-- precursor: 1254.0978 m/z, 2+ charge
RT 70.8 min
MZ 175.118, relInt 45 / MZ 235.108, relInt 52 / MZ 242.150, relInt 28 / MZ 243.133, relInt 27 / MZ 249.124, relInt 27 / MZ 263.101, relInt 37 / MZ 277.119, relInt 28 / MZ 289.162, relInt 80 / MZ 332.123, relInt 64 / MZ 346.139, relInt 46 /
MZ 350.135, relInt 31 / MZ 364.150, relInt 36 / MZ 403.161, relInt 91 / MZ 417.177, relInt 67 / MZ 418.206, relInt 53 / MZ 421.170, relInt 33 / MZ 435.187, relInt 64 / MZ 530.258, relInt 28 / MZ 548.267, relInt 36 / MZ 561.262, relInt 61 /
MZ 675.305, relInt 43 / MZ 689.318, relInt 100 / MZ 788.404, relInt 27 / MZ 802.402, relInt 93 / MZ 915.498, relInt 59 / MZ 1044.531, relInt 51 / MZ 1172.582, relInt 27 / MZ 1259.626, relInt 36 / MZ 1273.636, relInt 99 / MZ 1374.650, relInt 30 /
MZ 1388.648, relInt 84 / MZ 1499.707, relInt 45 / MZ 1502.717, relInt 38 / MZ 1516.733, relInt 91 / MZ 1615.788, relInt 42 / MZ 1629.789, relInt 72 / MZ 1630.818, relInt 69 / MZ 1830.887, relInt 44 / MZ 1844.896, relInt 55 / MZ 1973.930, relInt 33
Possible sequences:
#1 DFSALESQLQDTQELLQE(me)ENR: 80%
#2 DFSALESQLQDTQELLQEE(me)NR: 5%
The doubt is over which residue is modified.
From protein: Myosin-9 (Myh9, Q8VDD5)
Peak annotations, assuming the first: 175.118 = y1; 289.162 = y2; 418.206 = y3; 561.262 = y4; 689.318 = y5; 802.402 = y6; 915.498 = y7; 1044.531 = y8; 1172.582 = y9; 1273.636 = y10; 1388.648 = y11; 1516.733 = y12; 1629.789 = y13; 1844.896 = y15; 1973.930 = y16; 263.101 = b2; 350.135 = b3; 421.170 = b4; 1499.707 = y12-NH3; 332.123 = b3-H2O; 403.161 = b4-H2O; 235.108 = a2; 242.150 = int QL; 243.133 = int LE

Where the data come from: The sample is from Mus musculus. The protease here was trypsin. The instrument was Orbitrap Fusion Lumos, and the fragmentation method was HCD.